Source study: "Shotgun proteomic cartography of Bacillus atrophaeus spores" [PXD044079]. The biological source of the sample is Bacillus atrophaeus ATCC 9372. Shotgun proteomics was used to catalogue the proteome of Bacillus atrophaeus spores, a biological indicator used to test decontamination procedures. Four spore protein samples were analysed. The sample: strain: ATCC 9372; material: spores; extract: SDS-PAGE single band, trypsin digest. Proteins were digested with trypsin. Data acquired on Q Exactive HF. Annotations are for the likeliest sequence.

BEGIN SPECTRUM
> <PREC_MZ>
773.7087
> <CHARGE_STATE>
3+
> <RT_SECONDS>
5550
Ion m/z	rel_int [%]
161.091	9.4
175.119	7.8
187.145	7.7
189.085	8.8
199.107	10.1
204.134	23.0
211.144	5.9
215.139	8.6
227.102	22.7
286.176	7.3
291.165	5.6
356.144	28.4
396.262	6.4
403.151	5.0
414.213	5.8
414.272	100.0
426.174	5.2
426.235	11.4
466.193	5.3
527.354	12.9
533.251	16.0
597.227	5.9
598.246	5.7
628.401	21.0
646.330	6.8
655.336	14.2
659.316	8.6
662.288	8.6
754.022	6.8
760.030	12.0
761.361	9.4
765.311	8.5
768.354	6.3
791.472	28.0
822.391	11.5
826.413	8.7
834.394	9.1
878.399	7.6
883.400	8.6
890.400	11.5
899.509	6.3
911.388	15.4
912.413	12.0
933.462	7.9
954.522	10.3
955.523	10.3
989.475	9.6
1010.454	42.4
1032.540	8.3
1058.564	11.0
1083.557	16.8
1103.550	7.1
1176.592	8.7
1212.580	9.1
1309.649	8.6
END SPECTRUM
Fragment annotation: a2 (161.091); int. TI-28 (187.145); b2 (189.085); int. PE-28 (199.107); y2 (204.134); int. IP (211.144); int. TI (215.139); int. PE (227.102); int. PEE (356.144); y4-18 (396.262); y4 (414.272); b4 (466.193); y5 (527.354); b5 (597.227); y6 (628.401); y11-18^2 (646.330); y11^2 (655.336); b7-17 (765.311); y7 (791.472); a8 (883.400); b8 (911.388); y8 (954.522); y8 isotope (955.523); b9 (1010.454); y9 (1083.557); y11 (1309.649)
Candidate: TSYNMKGEVPEEYYTIPLGK
Probability correct: 99%
Precursor error: -4.2 ppm; Share of listed intensity explained: 64%; Bond coverage: 12 of 19; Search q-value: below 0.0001; Protein match: Acetoin dehydrogenase E1 component TPP-dependent subunit beta (BATR1942_01645, A0ABM5LTX2); Position in protein: 188-207; Organism: Bacillus atrophaeus; Observed mass: 2318.104 Da